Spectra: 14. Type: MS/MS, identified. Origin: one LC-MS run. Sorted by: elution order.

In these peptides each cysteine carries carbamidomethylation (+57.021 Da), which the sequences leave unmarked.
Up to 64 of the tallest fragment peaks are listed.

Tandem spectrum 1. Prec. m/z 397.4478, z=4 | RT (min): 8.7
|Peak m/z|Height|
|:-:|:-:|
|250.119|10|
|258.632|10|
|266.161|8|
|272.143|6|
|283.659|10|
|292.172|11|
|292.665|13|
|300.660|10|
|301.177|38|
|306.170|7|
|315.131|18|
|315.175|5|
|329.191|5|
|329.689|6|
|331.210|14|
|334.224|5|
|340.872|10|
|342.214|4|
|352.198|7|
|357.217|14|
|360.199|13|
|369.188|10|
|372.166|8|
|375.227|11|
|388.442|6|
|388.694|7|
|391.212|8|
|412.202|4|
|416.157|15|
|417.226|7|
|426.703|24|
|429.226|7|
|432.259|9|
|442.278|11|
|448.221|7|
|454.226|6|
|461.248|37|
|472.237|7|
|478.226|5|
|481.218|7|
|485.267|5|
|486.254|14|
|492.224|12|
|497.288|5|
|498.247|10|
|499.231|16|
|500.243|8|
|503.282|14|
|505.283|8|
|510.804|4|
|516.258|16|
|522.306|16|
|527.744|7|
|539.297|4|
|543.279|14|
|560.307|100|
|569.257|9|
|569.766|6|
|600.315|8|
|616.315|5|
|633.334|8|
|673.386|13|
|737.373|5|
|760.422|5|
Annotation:
331.210: y3
432.259: y4
500.243: b4
426.703: b8++
492.224: b9++
527.744: b10++
569.257: b11-H2O++
Candidates, best first:
1. LDRDTHGGMATTVGR	very likely, 90%
Monoisotopic mass: 1585.7631 Da
Looks chimeric with: KHYSLGQEVK/3 at m/z 396.88, with b2 266.161, y3 375.227, b3 429.226, y4 503.282, b4 516.258, y5 560.307, y6 673.386, y7 760.422

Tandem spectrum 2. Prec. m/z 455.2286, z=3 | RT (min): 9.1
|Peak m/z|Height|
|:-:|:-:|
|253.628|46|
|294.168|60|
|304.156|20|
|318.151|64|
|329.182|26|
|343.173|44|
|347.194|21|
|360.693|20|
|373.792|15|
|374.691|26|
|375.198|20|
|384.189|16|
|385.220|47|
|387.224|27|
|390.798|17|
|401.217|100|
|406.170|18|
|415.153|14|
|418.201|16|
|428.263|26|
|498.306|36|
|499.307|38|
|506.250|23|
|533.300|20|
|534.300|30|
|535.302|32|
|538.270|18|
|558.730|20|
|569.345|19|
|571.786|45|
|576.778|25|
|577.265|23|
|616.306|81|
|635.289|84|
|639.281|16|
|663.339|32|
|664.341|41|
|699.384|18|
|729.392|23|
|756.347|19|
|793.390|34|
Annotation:
401.217: y3
616.306: y5
729.392: y6
294.168: b2
506.250: b4
253.628: b4++
635.289: b5
318.151: b5++
374.691: b6++
418.201: b7++
384.189: y3-NH3
329.182: internal-LSQ
Candidates, best first:
1. RHPDELSQPER	near certain, 99%
Monoisotopic mass: 1362.6640 Da
Looks chimeric with: KQQLAEESVEAK/3 at m/z 453.91, with y3 347.194, b3 385.220, b4 498.306, b5 569.345

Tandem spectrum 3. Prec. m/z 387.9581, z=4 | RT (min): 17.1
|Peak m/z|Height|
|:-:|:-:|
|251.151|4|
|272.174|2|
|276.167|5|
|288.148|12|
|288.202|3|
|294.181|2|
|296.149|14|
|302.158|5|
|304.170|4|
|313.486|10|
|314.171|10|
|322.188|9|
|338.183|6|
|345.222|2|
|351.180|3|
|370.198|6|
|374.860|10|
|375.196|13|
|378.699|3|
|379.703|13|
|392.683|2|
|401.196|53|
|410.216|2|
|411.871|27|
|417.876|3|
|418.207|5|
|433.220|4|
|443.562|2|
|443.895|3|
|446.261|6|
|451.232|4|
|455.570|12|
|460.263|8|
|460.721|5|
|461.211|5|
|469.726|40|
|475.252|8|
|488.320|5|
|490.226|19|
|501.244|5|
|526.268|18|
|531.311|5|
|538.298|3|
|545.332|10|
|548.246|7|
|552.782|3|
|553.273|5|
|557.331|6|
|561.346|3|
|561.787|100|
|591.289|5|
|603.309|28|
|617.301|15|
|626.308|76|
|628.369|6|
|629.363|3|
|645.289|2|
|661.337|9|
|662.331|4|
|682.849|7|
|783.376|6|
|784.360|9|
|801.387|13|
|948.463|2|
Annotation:
460.263: y3
288.148: y4++
801.387: y6
401.196: y6++
469.726: y7++
313.486: y7+++
526.268: y8++
351.180: y8+++
561.787: y9++
374.860: y9+++
626.308: y10++
417.876: y10+++
682.849: y11++
455.570: y11+++
370.198: y12++++
783.376: y6-H2O
784.360: y6-NH3
392.683: y6-NH3++
460.721: y7-H2O++
461.211: y7-NH3++
552.782: y9-H2O++
553.273: y9-NH3++
617.301: y10-H2O++
251.151: internal-IH
314.171: internal-LEA
322.188: internal-AIH
451.232: internal-EAIH
375.196: y9+++ 13C
418.207: y10+++ 13C
Candidates, best first:
1. ALLEAIHPEDRER	near certain, 99%
Monoisotopic mass: 1547.8056 Da

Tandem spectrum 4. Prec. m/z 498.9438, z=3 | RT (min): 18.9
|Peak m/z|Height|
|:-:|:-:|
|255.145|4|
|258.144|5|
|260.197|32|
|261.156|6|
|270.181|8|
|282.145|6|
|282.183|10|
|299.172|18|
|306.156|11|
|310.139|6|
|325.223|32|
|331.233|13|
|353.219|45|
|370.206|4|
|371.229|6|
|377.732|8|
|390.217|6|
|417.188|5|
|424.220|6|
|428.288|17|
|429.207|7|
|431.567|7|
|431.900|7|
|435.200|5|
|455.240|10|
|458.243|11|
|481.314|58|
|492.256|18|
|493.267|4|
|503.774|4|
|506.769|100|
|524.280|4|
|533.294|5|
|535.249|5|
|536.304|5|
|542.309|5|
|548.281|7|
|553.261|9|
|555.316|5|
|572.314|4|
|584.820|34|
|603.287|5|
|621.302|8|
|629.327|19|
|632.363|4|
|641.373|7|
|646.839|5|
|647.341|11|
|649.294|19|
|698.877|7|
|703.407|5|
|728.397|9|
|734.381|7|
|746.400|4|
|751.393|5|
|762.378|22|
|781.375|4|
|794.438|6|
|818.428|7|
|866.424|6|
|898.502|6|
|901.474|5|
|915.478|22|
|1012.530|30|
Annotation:
632.363: y5
818.428: y7
915.478: y8
458.243: y8++
1012.530: y9
506.769: y9++
370.206: b4
646.839: y12-H2O++
647.341: y12-NH3++
493.267: precursor-NH3+++
299.172: internal-LQG
310.139: internal-PPD
353.219: internal-ELK-H2O
371.229: internal-ELK
Candidates, best first:
1. ALQGLPPDADELKK	very likely, 90%
Monoisotopic mass: 1493.8090 Da

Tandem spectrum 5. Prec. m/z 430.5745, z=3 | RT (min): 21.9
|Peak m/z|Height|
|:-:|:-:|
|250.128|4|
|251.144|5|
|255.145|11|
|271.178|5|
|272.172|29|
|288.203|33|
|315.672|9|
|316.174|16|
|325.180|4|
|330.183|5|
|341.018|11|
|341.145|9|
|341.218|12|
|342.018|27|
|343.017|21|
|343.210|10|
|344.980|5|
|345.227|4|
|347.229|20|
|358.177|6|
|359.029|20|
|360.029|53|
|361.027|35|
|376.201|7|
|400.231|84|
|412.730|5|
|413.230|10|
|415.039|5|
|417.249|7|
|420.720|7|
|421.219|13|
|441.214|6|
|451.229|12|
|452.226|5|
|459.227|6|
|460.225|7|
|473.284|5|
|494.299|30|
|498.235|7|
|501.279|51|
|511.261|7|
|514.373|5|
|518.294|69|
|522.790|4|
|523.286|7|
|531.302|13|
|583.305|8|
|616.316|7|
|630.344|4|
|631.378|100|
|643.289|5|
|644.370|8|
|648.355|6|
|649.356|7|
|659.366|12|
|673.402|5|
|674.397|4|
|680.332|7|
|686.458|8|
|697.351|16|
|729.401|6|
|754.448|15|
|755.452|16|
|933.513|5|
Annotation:
347.229: y3
494.299: y4
933.513: y8
531.302: y9++
583.305: b5
697.351: b6
522.790: y9-NH3++
680.332: b6-NH3
Candidates, best first:
1. DLKPENVFISK	very likely, 90%
Monoisotopic mass: 1288.7027 Da

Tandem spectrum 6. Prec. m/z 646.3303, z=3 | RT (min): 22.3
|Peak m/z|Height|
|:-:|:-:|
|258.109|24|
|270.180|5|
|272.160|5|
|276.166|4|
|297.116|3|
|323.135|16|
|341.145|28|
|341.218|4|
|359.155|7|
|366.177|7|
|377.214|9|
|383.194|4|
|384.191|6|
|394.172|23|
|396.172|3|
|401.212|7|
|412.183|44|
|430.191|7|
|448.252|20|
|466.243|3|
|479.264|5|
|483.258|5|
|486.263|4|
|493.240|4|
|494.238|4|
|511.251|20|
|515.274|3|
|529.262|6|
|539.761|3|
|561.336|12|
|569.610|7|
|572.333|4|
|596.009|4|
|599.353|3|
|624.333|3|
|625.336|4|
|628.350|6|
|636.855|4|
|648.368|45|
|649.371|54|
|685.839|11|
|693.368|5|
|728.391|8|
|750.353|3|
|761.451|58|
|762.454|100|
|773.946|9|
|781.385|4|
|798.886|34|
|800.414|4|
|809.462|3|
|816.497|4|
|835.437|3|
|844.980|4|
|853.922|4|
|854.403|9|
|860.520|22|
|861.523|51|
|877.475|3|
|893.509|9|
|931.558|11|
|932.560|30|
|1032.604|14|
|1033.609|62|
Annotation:
479.264: y4
693.368: y6
877.475: y8
685.839: y13++
750.353: y14++
798.886: y15++
341.218: b3
624.333: b6
853.922: y16-H2O++
854.403: y16-NH3++
Candidates, best first:
1. VLQPEGPSDHAIVDFNAK	very likely, 90%
Monoisotopic mass: 1935.9690 Da

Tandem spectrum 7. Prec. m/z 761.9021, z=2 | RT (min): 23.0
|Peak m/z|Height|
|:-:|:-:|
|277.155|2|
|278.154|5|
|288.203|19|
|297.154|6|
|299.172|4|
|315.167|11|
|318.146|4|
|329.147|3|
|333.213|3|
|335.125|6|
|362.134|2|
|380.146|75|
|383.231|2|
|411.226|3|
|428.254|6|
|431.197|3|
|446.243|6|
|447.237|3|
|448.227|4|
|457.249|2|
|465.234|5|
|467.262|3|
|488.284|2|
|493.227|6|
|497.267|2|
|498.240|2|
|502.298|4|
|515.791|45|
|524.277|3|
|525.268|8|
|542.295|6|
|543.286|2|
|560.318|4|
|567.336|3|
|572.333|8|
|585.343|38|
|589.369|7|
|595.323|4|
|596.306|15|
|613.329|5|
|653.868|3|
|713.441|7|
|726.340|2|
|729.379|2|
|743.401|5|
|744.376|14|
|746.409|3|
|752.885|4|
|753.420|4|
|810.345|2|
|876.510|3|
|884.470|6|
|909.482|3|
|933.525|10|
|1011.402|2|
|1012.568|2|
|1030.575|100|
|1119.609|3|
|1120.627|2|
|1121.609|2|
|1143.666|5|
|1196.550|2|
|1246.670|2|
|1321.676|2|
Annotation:
278.154: y2
488.284: y4
585.343: y5
713.441: y6
876.510: y7
933.525: y8
467.262: y8++
1030.575: y9
515.791: y9++
1143.666: y10
572.333: y10++
653.868: y11++
380.146: b3
493.227: b4
362.134: b3-H2O
465.234: a4
752.885: precursor-H2O++
277.155: internal-YL
318.146: internal-PGY
446.243: internal-PGYK
Candidates, best first:
1. SEYLPGYKPPLMK	near certain, 99%
Monoisotopic mass: 1521.7901 Da

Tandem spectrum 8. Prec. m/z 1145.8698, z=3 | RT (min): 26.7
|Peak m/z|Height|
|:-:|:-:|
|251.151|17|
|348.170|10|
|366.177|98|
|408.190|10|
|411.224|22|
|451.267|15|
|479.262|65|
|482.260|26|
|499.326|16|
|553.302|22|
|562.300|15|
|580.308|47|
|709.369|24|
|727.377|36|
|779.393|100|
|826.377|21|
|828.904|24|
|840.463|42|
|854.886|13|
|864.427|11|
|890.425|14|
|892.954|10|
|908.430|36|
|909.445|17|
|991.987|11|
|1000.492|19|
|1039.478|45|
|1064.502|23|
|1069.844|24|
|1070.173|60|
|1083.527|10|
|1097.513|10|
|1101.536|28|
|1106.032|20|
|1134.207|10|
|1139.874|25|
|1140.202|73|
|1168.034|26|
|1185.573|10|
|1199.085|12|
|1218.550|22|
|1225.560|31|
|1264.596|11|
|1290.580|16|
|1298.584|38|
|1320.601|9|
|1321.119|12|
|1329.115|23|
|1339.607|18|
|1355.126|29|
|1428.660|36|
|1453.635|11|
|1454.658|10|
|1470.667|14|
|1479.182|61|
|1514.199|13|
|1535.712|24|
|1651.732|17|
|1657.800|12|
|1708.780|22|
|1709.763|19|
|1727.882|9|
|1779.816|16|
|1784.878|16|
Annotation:
411.224: y3
482.260: y4
553.302: y5
779.393: y7
908.430: y8
1039.478: y9
1225.560: y10
1339.607: y11
1453.635: y12
1651.732: y14
826.377: y14++
1708.780: y15
854.886: y15++
1779.816: y16
1168.034: y21++
1218.550: y22++
1298.584: y23++
1355.126: y24++
1428.660: y25++
1479.182: y26++
1535.712: y27++
366.177: b3
479.262: b4
580.308: b5
727.377: b6
840.463: b7
1000.492: b8
1101.536: b9
828.904: b14++
864.427: b15++
1784.878: b16
991.987: b18++
1106.032: b20++
1199.085: b21++
1264.596: b22++
1329.115: b23++
890.425: y8-H2O
1470.667: y26-NH3++
348.170: b3-H2O
562.300: b5-H2O
709.369: b6-H2O
1083.527: b9-H2O
1097.513: b20-NH3++
1320.601: b23-NH3++
451.267: a4
1139.874: precursor-H2O+++
1140.202: precursor-NH3+++
251.151: internal-HL
Candidates, best first:
1. VEHLTFICTPNKTDAGPTNNWMEPEAAYTK	near certain, 99%
Monoisotopic mass: 3434.5911 Da

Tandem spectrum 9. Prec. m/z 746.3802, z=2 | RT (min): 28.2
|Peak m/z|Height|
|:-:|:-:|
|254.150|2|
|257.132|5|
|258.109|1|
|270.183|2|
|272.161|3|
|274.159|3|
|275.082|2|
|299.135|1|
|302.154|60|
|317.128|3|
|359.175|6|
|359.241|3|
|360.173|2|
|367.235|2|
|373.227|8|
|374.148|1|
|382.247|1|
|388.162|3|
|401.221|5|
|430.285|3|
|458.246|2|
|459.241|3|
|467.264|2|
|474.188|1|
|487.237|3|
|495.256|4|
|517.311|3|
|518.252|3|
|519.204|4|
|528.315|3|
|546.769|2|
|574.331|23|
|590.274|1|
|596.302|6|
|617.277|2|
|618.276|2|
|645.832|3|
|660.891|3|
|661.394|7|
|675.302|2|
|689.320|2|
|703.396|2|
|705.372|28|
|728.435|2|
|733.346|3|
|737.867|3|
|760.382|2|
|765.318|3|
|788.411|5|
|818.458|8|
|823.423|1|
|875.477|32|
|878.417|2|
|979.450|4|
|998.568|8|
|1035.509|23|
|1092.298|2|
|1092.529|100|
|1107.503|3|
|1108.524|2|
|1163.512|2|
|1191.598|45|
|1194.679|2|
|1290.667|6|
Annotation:
765.318: y7
979.450: y9
1107.503: y10
272.161: b3
254.150: b3-H2O
367.235: b4-H2O
737.867: precursor-NH3++
Candidates, best first:
1. GLTLQTLSEGMDAR	very likely, 90%
Monoisotopic mass: 1490.7399 Da

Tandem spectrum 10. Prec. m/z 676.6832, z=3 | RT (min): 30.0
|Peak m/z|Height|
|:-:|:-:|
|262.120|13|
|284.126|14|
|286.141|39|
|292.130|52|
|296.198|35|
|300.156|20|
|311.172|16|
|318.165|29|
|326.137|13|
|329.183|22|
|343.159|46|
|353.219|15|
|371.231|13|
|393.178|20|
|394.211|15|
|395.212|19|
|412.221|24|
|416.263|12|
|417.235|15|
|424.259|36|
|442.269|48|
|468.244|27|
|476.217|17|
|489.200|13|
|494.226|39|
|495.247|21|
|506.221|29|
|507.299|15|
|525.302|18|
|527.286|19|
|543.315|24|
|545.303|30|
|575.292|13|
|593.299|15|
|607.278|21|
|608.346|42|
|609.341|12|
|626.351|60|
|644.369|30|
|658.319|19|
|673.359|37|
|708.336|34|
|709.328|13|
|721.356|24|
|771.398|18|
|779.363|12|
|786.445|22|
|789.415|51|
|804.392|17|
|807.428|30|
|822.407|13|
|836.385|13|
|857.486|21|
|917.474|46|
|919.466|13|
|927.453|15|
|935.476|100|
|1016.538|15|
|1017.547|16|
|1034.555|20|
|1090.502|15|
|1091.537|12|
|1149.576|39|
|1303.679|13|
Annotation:
416.263: y4
545.303: y5
673.359: y6
786.445: y7
857.486: y8
1303.679: y12
527.286: y5-H2O
919.466: b9-H2O
Candidates, best first:
1. EQPALSVPDAYAIQEAGIR	very likely, 90%
Monoisotopic mass: 2027.0324 Da

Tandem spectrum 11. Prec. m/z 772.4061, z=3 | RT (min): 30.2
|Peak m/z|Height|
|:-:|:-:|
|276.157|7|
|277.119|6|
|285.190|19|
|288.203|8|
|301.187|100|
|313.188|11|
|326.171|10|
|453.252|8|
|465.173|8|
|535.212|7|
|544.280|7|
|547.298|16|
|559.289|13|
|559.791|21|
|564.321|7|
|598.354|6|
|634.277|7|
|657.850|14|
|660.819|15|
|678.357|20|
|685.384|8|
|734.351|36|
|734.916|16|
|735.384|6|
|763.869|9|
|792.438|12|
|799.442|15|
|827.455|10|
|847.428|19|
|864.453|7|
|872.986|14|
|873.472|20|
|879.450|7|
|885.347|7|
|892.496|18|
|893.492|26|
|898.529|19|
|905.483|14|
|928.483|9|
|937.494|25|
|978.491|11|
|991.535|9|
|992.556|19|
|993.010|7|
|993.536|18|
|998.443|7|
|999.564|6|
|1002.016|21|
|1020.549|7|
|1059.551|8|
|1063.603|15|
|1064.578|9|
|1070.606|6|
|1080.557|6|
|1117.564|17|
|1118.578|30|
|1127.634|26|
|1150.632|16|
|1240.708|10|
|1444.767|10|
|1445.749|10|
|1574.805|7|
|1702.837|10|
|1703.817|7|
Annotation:
301.187: y3
898.529: y8
999.564: y9
1070.606: y10
1127.634: y11
564.321: y11++
1240.708: y12
685.384: y13++
734.916: y14++
799.442: y15++
937.494: y17++
1002.016: y18++
313.188: b4
864.453: y16-NH3++
928.483: y17-H2O++
993.010: y18-H2O++
285.190: a4
Candidates, best first:
1. AGALEEFEVEIGATPHHIIPGK	near certain, 99%
Monoisotopic mass: 2314.1957 Da

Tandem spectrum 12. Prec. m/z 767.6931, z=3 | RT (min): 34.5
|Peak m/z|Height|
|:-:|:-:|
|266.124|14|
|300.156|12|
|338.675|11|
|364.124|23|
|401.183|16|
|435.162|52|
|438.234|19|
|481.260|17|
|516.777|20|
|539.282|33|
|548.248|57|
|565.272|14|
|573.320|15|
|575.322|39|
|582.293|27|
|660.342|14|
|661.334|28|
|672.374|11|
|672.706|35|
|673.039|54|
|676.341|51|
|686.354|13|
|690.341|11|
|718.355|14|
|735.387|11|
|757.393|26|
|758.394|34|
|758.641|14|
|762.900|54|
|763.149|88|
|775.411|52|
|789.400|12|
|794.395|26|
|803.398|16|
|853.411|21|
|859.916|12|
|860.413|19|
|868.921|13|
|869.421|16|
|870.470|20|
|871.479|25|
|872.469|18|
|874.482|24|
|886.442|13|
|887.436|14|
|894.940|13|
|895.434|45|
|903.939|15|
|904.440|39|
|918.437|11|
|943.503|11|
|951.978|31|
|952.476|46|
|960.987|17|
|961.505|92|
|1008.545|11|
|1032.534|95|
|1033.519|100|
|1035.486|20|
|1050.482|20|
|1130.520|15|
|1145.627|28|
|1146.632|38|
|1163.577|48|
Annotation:
575.322: y5
690.341: y6
853.411: y7
952.476: y8
1163.577: y10
582.293: y10++
Candidates, best first:
1. DDSGVFPGYTVPNVYDPMISK	very likely, 90%
Monoisotopic mass: 2300.0671 Da
Looks chimeric with: QHDALLGAEDPKLSEMALLASVVHTYQK/4 at m/z 766.90, with b2 266.124, y3 438.234, y4 539.282, b5 565.272, y5 676.341, y6 775.411, y7 874.482, y8 961.505, b10 1050.482, y10 1145.627

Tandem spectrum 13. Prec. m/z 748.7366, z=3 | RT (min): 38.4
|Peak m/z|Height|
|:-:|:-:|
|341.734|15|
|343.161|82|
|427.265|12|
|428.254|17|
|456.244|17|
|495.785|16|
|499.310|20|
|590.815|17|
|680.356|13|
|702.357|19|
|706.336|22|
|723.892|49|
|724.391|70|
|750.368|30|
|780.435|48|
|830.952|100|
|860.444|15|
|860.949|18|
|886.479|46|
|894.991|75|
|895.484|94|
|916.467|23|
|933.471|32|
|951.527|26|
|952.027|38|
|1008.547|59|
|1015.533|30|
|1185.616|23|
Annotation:
499.310: y4
723.892: y13++
780.435: y14++
830.952: y15++
894.991: y16++
951.527: y17++
1008.547: y18++
343.161: b3
456.244: b4
886.479: y16-NH3++
428.254: a4
724.391: y13++ 13C
952.027: y17++ 13C
Candidates, best first:
1. VENLQTISAIADLVYDARPR	very likely, 90%
Monoisotopic mass: 2243.1910 Da

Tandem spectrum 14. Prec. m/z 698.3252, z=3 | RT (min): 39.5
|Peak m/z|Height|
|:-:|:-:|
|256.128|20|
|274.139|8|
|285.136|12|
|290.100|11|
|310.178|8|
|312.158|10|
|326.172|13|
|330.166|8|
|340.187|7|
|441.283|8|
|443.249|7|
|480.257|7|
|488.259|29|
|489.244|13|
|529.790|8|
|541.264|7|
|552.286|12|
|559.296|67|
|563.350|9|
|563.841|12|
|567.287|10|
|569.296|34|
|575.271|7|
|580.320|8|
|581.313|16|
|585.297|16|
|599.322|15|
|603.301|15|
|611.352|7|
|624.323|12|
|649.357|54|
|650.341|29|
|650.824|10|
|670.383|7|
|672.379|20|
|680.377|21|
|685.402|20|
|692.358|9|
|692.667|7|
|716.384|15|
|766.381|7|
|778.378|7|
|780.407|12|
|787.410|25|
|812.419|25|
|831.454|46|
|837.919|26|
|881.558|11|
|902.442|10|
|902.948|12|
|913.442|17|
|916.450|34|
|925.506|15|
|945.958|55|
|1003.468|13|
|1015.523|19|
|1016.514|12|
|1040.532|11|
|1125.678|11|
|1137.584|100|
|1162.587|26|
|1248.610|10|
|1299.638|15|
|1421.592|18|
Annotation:
488.259: y4
559.296: y5
672.379: y6
787.410: y7
916.450: y8
1015.523: y9
1162.587: y10
1299.638: y11
780.407: y13++
837.919: y14++
902.442: y15++
945.958: y16++
1003.468: y17++
290.100: b3
1421.592: b12
902.948: y15++ 13C
Candidates, best first:
1. SDSEDLFHFVEDIANQAR	near certain, 99%
Monoisotopic mass: 2091.9498 Da
Looks chimeric with: SSVLDTILQPDLYPELYK/3 at m/z 698.71, with b3 274.139, y2 310.178, b6 603.301, y5 649.357, b7 716.384, y6 812.419, y7 925.506, y8 1040.532, y9 1137.584

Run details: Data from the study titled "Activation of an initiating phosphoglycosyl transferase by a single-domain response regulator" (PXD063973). Material from Myxococcus xanthus DK 1622 was analysed. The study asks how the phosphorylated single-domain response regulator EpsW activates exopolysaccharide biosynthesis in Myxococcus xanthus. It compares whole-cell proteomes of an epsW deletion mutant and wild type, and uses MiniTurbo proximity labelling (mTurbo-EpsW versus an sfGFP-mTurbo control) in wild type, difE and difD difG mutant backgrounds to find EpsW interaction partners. Sample conditions: strain: DK1622 background; material: cells. Proteins were digested with trypsin. Instrument and fragmentation method: Orbitrap Exploris 480, HCD.